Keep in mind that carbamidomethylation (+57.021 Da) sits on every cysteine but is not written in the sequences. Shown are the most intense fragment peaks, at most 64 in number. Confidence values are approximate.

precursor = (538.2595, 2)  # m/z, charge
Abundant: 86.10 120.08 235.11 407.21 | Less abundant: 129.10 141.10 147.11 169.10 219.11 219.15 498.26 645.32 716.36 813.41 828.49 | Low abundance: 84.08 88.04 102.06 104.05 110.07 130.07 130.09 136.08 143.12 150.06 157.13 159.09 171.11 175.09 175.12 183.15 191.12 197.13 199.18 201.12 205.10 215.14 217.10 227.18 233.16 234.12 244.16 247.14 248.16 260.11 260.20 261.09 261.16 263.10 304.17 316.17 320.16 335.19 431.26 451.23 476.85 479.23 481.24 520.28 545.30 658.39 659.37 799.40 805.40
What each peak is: 147.11 y1 +K; 248.16 y2 +T; 335.19 y3 +S; 498.26 y4 +Y; 645.32 y5 +F; 716.36 y6 +A; 813.41 y7 +P; 407.21 y7^2+; 263.10 b2 +DF; 129.10 y1-18; 130.09 y1-17; 88.04 a1; 235.11 a2; 141.10 int. PA-28; 169.10 int. PA; 191.12 int. AF-28; 219.11 int. AF; 316.17 int. FPA; 479.23 int. PAFY; 84.08 imm(K-17); 120.08 imm(F); 136.08 imm(Y)
Suggested sequence: DFPAFYSTK
How sure: confident
PTMs: none | Molecular formula: C52H70N10O15 | Intensity explained: 63% | Cleavages seen: 7 of 8 | Organism: Psylliodes chrysocephalus | Measured neutral mass: 1074.504 Da | Order taken from the database: D1-F2

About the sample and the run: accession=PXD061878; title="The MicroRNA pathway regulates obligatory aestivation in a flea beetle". Sample origin: Psylliodes chrysocephalus. Sample details: material: whole body, adult females (pool of 4). Digested with trypsin. These are HCD spectra acquired on Q Exactive.